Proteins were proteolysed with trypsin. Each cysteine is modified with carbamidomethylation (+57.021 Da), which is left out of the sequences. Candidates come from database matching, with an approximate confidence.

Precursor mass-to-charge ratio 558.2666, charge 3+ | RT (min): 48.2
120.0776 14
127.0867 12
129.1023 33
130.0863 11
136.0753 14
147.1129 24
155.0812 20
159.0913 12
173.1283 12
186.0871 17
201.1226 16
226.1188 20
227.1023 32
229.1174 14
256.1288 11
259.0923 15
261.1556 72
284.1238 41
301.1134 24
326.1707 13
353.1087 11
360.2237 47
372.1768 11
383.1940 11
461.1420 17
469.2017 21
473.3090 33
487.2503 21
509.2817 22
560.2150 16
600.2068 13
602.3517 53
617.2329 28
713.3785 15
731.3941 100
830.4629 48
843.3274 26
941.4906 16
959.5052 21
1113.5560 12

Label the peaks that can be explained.
  147.1129 y1
  261.1556 y2
  360.2237 y3
  473.3090 y4
  602.3517 y5
  731.3941 y6
  830.4629 y7
  959.5052 y8
  186.0871 b2
  301.1134 b3
  461.1420 b4
  560.2150 b5
  617.2329 b6
  843.3274 b8
  129.1023 y1-H2O
  130.0863 y1-NH3
  713.3785 y6-H2O
  941.4906 y8-H2O
  600.2068 b6-NH3
  127.0867 int GP-CO
  155.0812 int GP
  201.1226 int EV-CO
  227.1023 int PE
  229.1174 int EV
  259.0923 int EE
  284.1238 int GPE
  326.1707 int PEV
  372.1768 int EEI
  383.1940 int VGPE

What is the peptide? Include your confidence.
* ANDCVGPEVEEIVNK	99%

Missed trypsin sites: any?
Missed cleavages: none.

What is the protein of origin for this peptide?
Phosphoglycerate kinase (SMACR_03048, A0A8S8ZW14), residues 96 to 110.